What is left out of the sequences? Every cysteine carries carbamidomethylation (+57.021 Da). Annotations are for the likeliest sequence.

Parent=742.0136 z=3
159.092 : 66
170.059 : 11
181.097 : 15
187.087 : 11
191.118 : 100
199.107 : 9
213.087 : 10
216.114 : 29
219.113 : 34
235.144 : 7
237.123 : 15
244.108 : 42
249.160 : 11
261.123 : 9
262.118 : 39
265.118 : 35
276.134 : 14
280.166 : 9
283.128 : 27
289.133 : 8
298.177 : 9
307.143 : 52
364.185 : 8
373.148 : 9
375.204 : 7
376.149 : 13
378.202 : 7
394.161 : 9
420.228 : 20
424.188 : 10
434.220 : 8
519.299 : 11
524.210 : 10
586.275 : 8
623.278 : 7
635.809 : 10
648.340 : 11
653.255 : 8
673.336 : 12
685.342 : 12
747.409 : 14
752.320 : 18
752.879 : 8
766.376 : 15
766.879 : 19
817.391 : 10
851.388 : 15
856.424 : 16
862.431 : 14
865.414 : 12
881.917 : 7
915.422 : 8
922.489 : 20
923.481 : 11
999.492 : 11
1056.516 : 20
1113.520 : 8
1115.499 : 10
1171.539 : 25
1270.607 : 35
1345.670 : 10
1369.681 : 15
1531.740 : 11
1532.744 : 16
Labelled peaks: 307.14 [y2+ +CK], 420.23 [y3+ +L], 519.30 [y4+ +V], 648.34 [y5+ +E], 747.41 [y6+ +V], 862.43 [y7+ +D], 999.49 [y8+ +H], 1056.52 [y9+ +G], 1171.54 [y10+ +D], 586.28 [y10++], 1270.61 [y11+ +V], 635.81 [y11++], 1369.68 [y12+ +V], 685.34 [y12++], 1532.74 [y13+ +Y], 766.88 [y13++], 817.39 [y14++ +T], 881.92 [y15++ +E], 219.11 [b2+ +AF], 276.13 [b3+ +G], 289.13 [y2-H2O+], 191.12 [a2+], 216.11 [GW-CO internal], 237.12 [TY-CO internal], 244.11 [GW internal], 265.12 [TY internal], 364.19 [TYV internal], 373.15 [GWE internal], 376.15 [ETY-H2O internal], 394.16 [ETY internal], 159.09 [imm(W)]
Best hit: AFGWETYVVDGHDVEVLCK, probability 90%
Modified residues: only the fixed ones | Molecular formula: C101H146N24O31S | Explained intensity: 63% | Backbone bonds with an ion: 16 of 18 | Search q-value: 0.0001 | Measured neutral mass: 2223.019 Da | Order taken from the database: A1-F2, C18-K19
Likely co-fragmented peptide: FNINKPAHPYYWPTVIYT [z=3] - 262.12 [b2+], 283.13 [y2+], 375.20 [b3+], 922.49 [b8+], 1345.67 [b11+], 1531.74 [b12+]

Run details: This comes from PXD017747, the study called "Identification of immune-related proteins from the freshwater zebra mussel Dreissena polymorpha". The sample material stems from Dreissena polymorpha. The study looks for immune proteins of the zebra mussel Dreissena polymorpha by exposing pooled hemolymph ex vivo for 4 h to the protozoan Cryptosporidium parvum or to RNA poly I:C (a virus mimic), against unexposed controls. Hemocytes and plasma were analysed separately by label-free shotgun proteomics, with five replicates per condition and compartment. Digestion protease: trypsin. The peptides were measured on Q Exactive HF.